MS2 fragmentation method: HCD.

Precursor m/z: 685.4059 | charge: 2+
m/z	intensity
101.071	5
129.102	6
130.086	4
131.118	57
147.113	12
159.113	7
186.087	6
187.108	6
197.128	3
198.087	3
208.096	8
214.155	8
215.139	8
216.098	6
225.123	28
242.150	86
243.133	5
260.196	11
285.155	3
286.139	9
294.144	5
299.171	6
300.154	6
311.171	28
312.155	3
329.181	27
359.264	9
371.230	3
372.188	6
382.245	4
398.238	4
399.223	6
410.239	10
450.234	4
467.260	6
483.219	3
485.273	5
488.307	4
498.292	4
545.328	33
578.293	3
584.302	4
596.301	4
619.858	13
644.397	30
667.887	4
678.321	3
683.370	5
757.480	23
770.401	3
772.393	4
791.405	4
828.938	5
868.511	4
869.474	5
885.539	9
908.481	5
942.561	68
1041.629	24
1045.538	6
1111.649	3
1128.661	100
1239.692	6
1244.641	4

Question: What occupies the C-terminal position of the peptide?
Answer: K (lysine).

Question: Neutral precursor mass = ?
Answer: 1368.797 Da, found by subtracting 1.00728 from the m/z and multiplying the difference by 2.

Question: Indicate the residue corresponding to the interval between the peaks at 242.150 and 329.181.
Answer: Gap 87.031: serine (S), residue mass 87.032.

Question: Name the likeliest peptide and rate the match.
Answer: LQSVGQIVGEVLK
How sure: near certain, 99%
Close rivals: none

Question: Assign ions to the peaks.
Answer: 1128.661 y11+, 242.150 b2+, 942.561 y9+, 545.328 y5+, 644.397 y6+, 225.123 b2-NH3+, 311.171 b3-H2O+, 329.181 b3+, 1041.629 y10+, 757.480 y7+, 619.858 y12-H2O++, 147.113 y1+, 260.196 y2+, 410.239 b4-H2O+, 286.139 internal VGE, 885.539 y8+, 359.264 y3+, 214.155 a2+, 159.113 internal SV-CO, 187.108 internal SV, 129.102 y1-H2O+, 372.188 internal QSVG, 1239.692 y12-NH3+, 186.087 internal GQ, 299.171 internal GQI, 216.098 internal QS, 467.260 b5-H2O+, 399.223 internal IVGE, 485.273 b5+, 101.071 imm Q, 130.086 y1-NH3+, 596.301 b6-NH3+, 488.307 y4+, 398.238 internal VGQI, 868.511 y8-NH3+, 312.155 b3-NH3+, 198.087 internal QS-H2O, 285.155 internal VGQ

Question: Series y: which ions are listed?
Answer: y1, y2, y3, y4, y5, y6, y7, y8, y9, y10 and y11.

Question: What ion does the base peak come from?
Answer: It is y11+ at m/z 1128.661: the last 11 residues (SVGQIVGEVLK), charge 1+.

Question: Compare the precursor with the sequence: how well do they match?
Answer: Theoretical m/z = 685.4061, thus error = -0.3 ppm.

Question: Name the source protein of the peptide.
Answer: 26S proteasome regulatory subunit 10B (PSMC6, P62333), residues 50 to 62.